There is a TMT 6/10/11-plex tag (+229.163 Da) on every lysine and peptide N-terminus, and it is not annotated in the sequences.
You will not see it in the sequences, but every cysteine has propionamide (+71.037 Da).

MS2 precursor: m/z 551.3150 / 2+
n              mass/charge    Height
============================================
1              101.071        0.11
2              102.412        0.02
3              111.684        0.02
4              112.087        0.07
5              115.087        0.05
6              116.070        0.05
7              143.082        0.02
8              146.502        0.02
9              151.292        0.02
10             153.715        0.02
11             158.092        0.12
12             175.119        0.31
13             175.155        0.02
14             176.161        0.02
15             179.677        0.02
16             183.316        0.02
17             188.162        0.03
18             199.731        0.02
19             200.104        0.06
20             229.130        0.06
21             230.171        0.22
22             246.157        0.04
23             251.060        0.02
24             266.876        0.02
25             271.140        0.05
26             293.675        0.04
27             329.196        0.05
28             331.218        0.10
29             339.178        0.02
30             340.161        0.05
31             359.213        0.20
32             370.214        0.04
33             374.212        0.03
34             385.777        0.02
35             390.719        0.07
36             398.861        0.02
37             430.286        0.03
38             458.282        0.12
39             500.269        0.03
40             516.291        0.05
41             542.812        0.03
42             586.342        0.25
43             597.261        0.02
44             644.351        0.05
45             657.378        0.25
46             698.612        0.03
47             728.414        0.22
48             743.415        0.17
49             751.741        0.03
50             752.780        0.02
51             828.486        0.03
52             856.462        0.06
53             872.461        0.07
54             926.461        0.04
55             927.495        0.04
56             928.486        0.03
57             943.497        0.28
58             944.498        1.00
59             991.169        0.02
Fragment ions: [(175.12, "y1"), (246.16, "y2"), (374.21, "y3"), (516.29, "y5"), (644.35, "y6"), (743.42, "y7"), (359.21, "b1"), (458.28, "b2"), (586.34, "b3"), (657.38, "b4"), (728.41, "b5"), (856.46, "b6"), (158.09, "y1-NH3"), (229.13, "y2-NH3"), (331.22, "a1"), (430.29, "a2"), (115.09, "internal AA-CO"), (143.08, "internal AA"), (200.10, "internal QA"), (271.14, "internal QAA"), (101.07, "Imm-Q"), (112.09, "Imm-R-NH3"), (230.17, "cleaved tag")]
Peptide matches:
1. EVQAAQAR (99%)
Precursor error: +1.2 ppm | Matched intensity: 53% | Protein match: Apolipoprotein E (Apoe, P08226) | Residues: 106-113 | Taxon: Mus musculus | Neutral mass: 1100.615 Da | Order not fixed by the main ion series: none

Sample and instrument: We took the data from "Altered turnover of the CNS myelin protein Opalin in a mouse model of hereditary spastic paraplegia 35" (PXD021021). The analysed material came from Mus musculus. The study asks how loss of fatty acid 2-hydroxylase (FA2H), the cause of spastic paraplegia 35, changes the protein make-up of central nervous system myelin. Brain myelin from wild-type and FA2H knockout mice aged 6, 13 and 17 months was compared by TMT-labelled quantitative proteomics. Proteolysis was carried out with trypsin. The measurements were made on LTQ Orbitrap Velos. Peaks come from MaxQuant's processed lists, in which most multiply charged fragments are given as 1+.